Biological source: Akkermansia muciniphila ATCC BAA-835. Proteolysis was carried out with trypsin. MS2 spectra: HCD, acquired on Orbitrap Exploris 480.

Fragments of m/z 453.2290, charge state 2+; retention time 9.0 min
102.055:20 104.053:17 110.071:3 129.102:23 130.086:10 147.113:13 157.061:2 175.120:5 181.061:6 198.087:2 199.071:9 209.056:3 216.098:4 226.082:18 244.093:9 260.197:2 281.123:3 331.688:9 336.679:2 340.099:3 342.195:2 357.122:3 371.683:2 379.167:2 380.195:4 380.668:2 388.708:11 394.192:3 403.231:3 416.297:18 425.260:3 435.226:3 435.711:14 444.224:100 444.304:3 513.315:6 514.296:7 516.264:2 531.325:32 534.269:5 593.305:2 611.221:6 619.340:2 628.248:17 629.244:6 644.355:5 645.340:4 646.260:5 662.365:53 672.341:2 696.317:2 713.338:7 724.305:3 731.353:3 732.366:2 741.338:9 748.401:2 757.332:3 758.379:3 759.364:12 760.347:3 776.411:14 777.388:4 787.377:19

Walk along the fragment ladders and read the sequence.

The precursor sits at m/z 453.2290 with charge 2+, so the neutral mass is 904.443 Da.

y series, read from the C-terminus, beginning at water plus a proton (19.018):
y1 147.113: +128.095 = K
y2 260.197: +113.084 = L/I
y3 416.297: +156.100 = R
y4 531.325: +115.028 = D
y5 662.365: +131.040 = M
y6 776.411: +114.046 = N
Last y -> MH+ (whole peptide): 129.04 = E

b fragments, read from the N-terminus, starting with one proton (1.007):
b2 244.093: +243.086 = a mass that would fit D + Q, or E + N, or G + W
b ion 646.260: +402.167 = residues left unassigned
Whole peptide (MH+, less water) minus the last b ion: 241.18 = a mass that would fit K + L/I

Matched to ENMDRLK, 904.444 Da calc. The masses do not tell L from I, so that choice is not read from the ladders.

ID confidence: very strong, 99%
Ion assignments: [(147.113, "y1 +K"), (260.197, "y2 +L"), (416.297, "y3 +R"), (531.325, "y4 +D"), (662.365, "y5 +M"), (331.688, "y5++"), (776.411, "y6 +N"), (388.708, "y6++"), (244.093, "b2 +EN"), (646.260, "b5 +MDR"), (129.102, "y1-H2O"), (130.086, "y1-NH3"), (513.315, "y4-H2O"), (514.296, "y4-NH3"), (644.355, "y5-H2O"), (645.340, "y5-NH3"), (380.195, "y6-NH3++"), (226.082, "b2-H2O"), (357.122, "b3-H2O"), (628.248, "b5-H2O"), (741.338, "b6-H2O"), (102.055, "a1"), (216.098, "a2"), (444.224, "precursor-H2O++"), (516.264, "MDRL internal"), (104.053, "imm. M")]